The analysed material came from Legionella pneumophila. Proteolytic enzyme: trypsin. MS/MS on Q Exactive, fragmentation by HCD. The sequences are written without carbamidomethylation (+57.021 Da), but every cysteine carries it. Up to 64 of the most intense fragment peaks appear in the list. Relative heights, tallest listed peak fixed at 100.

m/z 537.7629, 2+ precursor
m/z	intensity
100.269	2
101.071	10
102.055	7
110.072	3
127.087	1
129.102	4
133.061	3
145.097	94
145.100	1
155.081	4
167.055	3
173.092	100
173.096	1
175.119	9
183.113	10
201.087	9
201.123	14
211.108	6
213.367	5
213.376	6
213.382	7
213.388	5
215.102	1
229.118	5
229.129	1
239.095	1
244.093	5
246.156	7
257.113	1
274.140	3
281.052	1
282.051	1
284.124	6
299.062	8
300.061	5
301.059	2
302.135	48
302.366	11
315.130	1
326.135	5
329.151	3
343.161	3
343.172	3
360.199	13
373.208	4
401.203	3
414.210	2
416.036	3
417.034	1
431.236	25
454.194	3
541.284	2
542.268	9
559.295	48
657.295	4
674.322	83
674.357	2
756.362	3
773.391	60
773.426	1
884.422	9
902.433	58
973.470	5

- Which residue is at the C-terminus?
  R = arginine.

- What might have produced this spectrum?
  #1 TAEVDQANAR, probability 0.99

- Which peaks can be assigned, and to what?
  101.071 immonium Q | 102.055 immonium E | 145.097 a(2) | 155.081 b(2)-H2O | 173.092 b(2) | 175.119 y(1) | 201.087 internal AE | 201.123 internal EV-CO | 211.108 internal EV-H2O | 215.102 internal VD | 229.118 internal EV | 229.129 y(2)-NH3 | 244.093 internal DQ | 246.156 y(2) | 274.140 a(3) | 284.124 b(3)-H2O | 302.135 b(3) | 315.130 internal DQA | 329.151 y(6)-NH3 2+ | 343.161 internal VDQ | 343.172 y(3)-NH3 | 360.199 y(3) | 373.208 a(4) | 401.203 b(4) | 414.210 y(4)-NH3 | 431.236 y(4) | 542.268 y(5)-NH3 | 559.295 y(5) | 657.295 y(6)-NH3 | 674.322 y(6) | 756.362 y(7)-NH3 | 773.391 y(7) | 884.422 y(8)-H2O | 902.433 y(8) | 973.470 y(9)

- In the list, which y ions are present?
  y1, y2, y3, y4, y5, y6, y7, y8 and y9.